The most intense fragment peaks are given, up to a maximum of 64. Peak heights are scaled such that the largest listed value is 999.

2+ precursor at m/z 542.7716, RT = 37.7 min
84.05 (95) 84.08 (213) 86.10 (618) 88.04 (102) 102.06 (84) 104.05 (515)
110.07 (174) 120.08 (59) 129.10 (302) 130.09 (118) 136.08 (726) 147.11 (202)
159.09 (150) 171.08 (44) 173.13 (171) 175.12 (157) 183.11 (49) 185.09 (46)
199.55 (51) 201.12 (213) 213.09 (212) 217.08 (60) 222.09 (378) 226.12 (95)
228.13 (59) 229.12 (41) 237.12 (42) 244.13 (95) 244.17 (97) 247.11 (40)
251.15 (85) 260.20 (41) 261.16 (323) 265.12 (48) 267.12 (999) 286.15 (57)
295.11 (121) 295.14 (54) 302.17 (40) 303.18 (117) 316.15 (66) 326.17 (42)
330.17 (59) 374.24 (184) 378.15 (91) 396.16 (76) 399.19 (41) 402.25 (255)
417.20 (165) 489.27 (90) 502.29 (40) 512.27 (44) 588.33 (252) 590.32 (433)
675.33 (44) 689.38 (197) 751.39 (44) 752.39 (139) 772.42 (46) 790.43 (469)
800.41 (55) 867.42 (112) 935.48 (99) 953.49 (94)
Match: MYTVTDINK
Posterior probability: 99%
Chemical formula: C47H77N11O16S
Explained intensity: 70%
Cleavages seen: 8 of 8
Neutral mass: 1083.529 Da
Order not fixed by the main ion series: none
Peak assignments:
147.11 y1
261.16 y2
374.24 y3
489.27 y4
590.32 y5
689.38 y6
790.43 y7
953.49 y8
295.11 b2
396.16 b3
129.10 y1-H2O
130.09 y1-NH3
244.13 y2-NH3
772.42 y7-H2O
935.48 y8-H2O
378.15 b3-H2O
267.12 a2
173.13 TV-CO internal
183.11 TV-H2O internal
201.12 TV internal
217.08 TD internal
228.13 IN internal
229.12 DI internal
237.12 YT-CO internal
247.11 YT-H2O internal
265.12 YT internal
302.17 TVT internal
316.15 VTD internal
330.17 TDI internal
417.20 TVTD internal
84.08 immonium K-NH3
86.10 immonium L/I
88.04 immonium D
104.05 immonium M
136.08 immonium Y

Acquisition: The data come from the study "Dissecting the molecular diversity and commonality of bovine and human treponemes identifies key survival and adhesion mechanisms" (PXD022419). Conditions of this sample: organism: Treponema phagedenis; material: cell pellet. Peptides were produced with trypsin as the protease. MS instrument: Q Exactive.